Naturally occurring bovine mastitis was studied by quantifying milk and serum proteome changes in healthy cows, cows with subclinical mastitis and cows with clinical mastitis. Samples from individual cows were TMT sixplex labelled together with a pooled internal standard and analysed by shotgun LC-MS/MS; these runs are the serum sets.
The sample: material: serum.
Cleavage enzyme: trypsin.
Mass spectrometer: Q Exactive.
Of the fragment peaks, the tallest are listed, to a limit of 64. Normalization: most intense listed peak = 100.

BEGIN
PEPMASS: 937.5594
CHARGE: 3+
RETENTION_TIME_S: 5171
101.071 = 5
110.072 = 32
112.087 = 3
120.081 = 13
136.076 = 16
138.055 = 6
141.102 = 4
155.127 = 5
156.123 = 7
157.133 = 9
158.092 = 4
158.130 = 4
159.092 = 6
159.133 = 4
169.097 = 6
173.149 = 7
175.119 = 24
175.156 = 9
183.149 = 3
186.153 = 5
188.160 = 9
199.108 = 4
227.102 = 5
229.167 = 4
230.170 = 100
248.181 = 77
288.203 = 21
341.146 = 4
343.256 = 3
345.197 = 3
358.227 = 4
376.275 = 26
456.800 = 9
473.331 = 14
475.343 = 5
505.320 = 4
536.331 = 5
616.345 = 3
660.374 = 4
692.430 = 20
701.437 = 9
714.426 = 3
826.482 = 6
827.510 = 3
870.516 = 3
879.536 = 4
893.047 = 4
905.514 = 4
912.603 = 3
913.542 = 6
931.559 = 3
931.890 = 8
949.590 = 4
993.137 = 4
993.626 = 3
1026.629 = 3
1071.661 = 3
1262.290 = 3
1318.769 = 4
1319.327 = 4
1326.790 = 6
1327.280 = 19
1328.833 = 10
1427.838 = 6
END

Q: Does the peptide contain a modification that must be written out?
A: Yes, the peptide has a TMT 6/10/11-plex tag on the N-terminus, a TMT 6/10/11-plex tag on K2 and a TMT 6/10/11-plex tag on K9.

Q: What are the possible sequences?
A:
1) [TMT6plex]-QK[TMT6plex]VQELQDK[TMT6plex]LSPLAQELR, 0.99

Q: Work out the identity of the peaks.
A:
230.170,tag ion
175.119,y1+
288.203,y2+
692.430,y10++
931.890,p-NH3+++
1427.838,b8+
826.482,y7+
101.071,imm(Q)
536.331,b5++
158.092,y1-NH3+
358.227,b1+
893.047,b9++
949.590,b10++
1318.769,b17++
1071.661,b5+
112.087,imm(R-NH3)
616.345,y5+
870.516,y13++
714.426,b8++
931.559,p-H2O+++

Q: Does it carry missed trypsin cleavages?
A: Yes; the enzyme missed 2, after K2 and K9.

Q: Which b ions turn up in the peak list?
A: b1, b5, b8, b9, b10 and b17.